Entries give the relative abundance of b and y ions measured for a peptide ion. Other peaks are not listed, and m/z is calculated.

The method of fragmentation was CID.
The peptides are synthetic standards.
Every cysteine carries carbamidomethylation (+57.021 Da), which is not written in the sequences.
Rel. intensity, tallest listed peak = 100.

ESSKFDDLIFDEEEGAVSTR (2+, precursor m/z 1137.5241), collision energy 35
363.199,8 [y3]
432.209,1 [b4]
462.267,6 [y4]
533.304,3 [y5]
546.744,1 [y10++]
579.277,3 [b5]
590.326,20 [y6]
591.787,7 [b10++]
676.820,18 [y12++]
694.304,10 [b6]
719.368,17 [y7]
733.362,2 [y13++]
809.331,15 [b7]
848.411,16 [y8]
906.894,2 [b16++]
921.923,1 [y16++]
922.415,7 [b8]
977.453,59 [y9]
985.971,10 [y17++]
999.944,6 [b18++]
1029.487,12 [y18++]
1035.499,20 [b9]
1073.003,15 [y19++]
1092.480,42 [y10]
1182.568,7 [b10]
1239.549,100 [y11]
1297.595,23 [b11]
1352.633,40 [y12]
1426.637,3 [b12]
1465.717,50 [y13]
1555.680,4 [b13]
1580.744,27 [y14]
1684.722,5 [b14]
1695.771,15 [y15]
1812.781,3 [b16]
1842.839,12 [y16]
1911.849,5 [b17]

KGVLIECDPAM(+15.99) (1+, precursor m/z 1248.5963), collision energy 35
511.360,5 [b5]
609.201,1 [y5]
640.403,6 [b6]
738.243,2 [y6]
800.433,6 [b7]
851.327,2 [y7]
915.460,100 [b8]
964.411,2 [y8]
1012.513,1 [b9]
1083.550,17 [b10]
1120.501,7 [y10]

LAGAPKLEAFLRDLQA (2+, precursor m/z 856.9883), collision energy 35
242.150,1 [b3]
313.187,4 [b4]
331.198,1 [y3]
410.240,1 [b5]
467.261,2 [y8++]
538.335,4 [b6]
602.326,19 [y5]
634.380,12 [b12++]
651.419,11 [b7]
652.372,10 [y11++]
691.893,26 [b13++]
700.898,100 [y12++]
715.410,16 [y6]
736.417,8 [y13++]
748.435,19 [b14++]
764.928,29 [y14++]
780.461,13 [b8]
800.446,19 [y15++]
812.464,89 [b15++]
862.478,19 [y7]
933.515,44 [y8]
998.567,6 [b10]
1062.558,55 [y9]
1111.651,8 [b11]
1175.642,52 [y10]
1267.752,3 [b12]
1303.737,8 [y11]
1382.779,6 [b13]
1400.790,62 [y12]
1495.863,6 [b14]
1528.848,3 [y14]

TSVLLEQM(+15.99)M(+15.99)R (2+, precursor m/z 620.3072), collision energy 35
288.155,14 [b3]
322.154,9 [y2]
401.239,21 [b4]
420.191,4 [y6++]
469.190,26 [y3]
476.733,22 [y7++]
514.324,20 [b5]
526.267,30 [y8++]
569.783,3 [y9++]
597.248,49 [y4]
643.366,10 [b6]
726.291,100 [y5]
771.425,10 [b7]
839.375,63 [y6]
918.460,7 [b8]
952.459,33 [y7]
1051.527,4 [y8]
1065.495,7 [b9]